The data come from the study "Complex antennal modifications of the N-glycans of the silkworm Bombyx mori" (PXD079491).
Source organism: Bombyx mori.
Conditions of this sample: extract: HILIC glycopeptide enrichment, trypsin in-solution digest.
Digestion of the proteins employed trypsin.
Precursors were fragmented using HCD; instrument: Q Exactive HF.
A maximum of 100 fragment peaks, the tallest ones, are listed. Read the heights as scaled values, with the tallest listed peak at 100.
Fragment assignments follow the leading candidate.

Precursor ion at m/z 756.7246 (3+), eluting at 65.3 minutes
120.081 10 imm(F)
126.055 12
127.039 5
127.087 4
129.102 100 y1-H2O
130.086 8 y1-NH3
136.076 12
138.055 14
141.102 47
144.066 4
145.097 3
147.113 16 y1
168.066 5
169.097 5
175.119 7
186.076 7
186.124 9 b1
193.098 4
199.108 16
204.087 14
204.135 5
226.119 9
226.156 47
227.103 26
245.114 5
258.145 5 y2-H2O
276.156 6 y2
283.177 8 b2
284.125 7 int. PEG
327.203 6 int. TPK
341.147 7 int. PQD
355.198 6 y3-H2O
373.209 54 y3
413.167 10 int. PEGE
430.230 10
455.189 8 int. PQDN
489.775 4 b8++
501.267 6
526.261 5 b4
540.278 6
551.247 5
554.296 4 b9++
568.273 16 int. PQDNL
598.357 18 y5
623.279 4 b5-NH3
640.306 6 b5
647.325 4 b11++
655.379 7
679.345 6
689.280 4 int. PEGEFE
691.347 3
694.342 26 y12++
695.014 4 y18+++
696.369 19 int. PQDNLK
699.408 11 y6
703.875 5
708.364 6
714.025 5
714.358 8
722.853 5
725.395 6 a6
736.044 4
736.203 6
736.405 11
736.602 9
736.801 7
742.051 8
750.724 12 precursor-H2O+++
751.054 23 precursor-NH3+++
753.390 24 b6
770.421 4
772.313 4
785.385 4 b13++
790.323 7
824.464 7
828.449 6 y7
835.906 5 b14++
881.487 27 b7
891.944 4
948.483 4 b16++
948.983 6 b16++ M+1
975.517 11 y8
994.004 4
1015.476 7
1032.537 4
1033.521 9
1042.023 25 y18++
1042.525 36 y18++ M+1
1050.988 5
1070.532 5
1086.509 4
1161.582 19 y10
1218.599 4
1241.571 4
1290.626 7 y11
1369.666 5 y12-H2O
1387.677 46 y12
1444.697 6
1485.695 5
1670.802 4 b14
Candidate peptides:
1. (+57.02)-KPQDNLKPEGEFETPKPEK 0.70
2. K(+57.02)PQDNLKPEGEFETPKPEK 0.15
These differ only in where the modification sits.